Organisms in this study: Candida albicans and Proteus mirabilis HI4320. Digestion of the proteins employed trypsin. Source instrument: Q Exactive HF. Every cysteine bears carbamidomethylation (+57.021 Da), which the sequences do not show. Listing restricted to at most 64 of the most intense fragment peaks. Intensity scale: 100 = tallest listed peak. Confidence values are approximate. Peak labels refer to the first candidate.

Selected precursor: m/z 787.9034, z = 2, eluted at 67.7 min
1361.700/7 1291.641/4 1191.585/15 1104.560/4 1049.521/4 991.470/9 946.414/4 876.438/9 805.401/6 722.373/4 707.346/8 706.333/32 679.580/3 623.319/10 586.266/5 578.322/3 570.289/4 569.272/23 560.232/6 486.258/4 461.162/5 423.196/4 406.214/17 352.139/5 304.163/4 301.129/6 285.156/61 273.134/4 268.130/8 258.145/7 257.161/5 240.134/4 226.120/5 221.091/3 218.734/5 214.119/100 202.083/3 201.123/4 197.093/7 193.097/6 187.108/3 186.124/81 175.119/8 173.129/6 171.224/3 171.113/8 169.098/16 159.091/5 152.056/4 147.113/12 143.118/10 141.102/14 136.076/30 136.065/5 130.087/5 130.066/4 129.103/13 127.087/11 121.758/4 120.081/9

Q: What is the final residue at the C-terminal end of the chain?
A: The residue is lysine (K).

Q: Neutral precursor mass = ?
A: 1573.792 Da [(m/z − 1.00728) × 2].

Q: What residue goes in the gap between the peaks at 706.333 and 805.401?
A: Taking the difference yields 99.068, in agreement with valine (V), residue mass 99.068.

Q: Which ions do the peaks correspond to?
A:
  129.103 y1-H2O
  130.087 y1-NH3
  136.076 Y immonium
  143.118 int VA-CO
  147.113 y1
  169.098 int VS-H2O
  171.113 int VA
  173.129 int SI-CO
  186.124 a2
  187.108 int VS
  197.093 b2-NH3
  201.123 int SI
  214.119 b2
  240.134 int AVS-H2O
  257.161 a3
  258.145 int AVS
  268.130 b3-NH3
  273.134 int HY-CO
  285.156 b3
  301.129 int HY
  406.214 y3
  423.196 int DAVH
  461.162 int HYC
  560.232 int VHYC
  569.272 y4
  706.333 y5
  722.373 y13-NH3++
  805.401 y6
  876.438 y7
  991.470 y8
  1104.560 y9
  1191.585 y10
  1361.700 y12

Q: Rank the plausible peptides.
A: NVAVSIDAVHYCVK
Certainty: very high

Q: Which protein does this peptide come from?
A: GTP cyclohydrolase 1 (folE, B4ESX9, Proteus mirabilis), residues 170 to 183.

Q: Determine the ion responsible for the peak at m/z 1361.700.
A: Ion y12 is the peak at m/z 1361.700: the last 12 residues (AVSIDAVHYCVK), charge 1+.

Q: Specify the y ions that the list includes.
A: y1, y3, y4, y5, y6, y7, y8, y9, y10 and y12.